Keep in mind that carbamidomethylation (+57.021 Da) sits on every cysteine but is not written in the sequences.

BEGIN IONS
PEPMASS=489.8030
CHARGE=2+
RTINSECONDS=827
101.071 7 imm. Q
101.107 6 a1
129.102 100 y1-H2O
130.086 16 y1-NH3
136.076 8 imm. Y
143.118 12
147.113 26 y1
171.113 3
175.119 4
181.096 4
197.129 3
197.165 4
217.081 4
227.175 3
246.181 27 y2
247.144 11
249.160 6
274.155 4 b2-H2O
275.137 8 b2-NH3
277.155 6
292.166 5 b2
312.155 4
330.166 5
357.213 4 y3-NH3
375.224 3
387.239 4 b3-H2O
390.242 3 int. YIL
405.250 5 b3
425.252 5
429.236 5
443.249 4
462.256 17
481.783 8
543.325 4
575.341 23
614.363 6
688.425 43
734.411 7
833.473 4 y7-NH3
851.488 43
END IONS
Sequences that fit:
* KYILSQVK, 0.98
Elemental formula: C46H79N11O12
Monoisotopic mass: 977.5910 Da
Bond coverage: 4 of 7
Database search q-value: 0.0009
Taxon: Saccharomyces cerevisiae
Order taken from the database: K1-Y2, L4-Q6

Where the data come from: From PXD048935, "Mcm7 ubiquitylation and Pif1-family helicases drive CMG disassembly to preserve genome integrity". Sample organism: Saccharomyces cerevisiae. Experimental condition: strain: W303 background; material: cell extract immunoprecipitate; time: mid S-phase; extract: IgG immunoprecipitation, gel lane cut into 40 slices. The protease used was trypsin. Instrument used: Orbitrap Exploris 480.